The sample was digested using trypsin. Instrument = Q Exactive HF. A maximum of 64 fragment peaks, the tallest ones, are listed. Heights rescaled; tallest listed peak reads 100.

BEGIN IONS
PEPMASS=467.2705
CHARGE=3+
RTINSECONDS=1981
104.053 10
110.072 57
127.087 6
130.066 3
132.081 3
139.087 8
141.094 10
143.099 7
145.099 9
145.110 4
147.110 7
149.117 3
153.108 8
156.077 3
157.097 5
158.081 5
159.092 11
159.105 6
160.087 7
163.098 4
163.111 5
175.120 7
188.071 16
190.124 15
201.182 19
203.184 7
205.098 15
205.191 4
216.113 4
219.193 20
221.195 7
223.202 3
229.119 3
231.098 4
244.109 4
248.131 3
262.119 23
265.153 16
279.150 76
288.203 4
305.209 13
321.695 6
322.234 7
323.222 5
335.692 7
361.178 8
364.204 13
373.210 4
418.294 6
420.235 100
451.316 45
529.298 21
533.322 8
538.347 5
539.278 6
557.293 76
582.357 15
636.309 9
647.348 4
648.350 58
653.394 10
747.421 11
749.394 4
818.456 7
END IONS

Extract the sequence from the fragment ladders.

The 3+ precursor ion, m/z 467.2705, has neutral mass 1398.790 Da.

y ions in order from the C-terminus, measured from water plus a proton (19.018):
y1 451.316: +432.298 = K(+304.21)
y2 582.357: +131.041 = M
y3 653.394: +71.037 = A
From the final y ion to the full peptide (MH+): 746.40 = an unread stretch

Series: b; read from: N-terminus; start: a proton (1.007):
b1 420.235: +419.228 = D with the terminal +304.21
b2 533.322: +113.087 = L/I
b3 648.350: +115.028 = D
b4 747.421: +99.071 = V
b5 818.456: +71.035 = A
MH+ minus water minus the last b ion: 563.33 = maybe K(+304.21) + M; order not shown

Answer: the peptide is (itraq8)-DIDVAMK(itraq8), with calculated mass 1398.800 Da. The masses do not tell L from I, so that choice is not read from the ladders.

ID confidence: confident
Assigned peaks:
m/z 104.053: immonium M
m/z 305.209: cleaved tag
m/z 420.235: b1
m/z 451.316: y1
m/z 533.322: b2
m/z 582.357: y2
m/z 648.350: b3
m/z 653.394: y3
m/z 747.421: b4
m/z 818.456: b5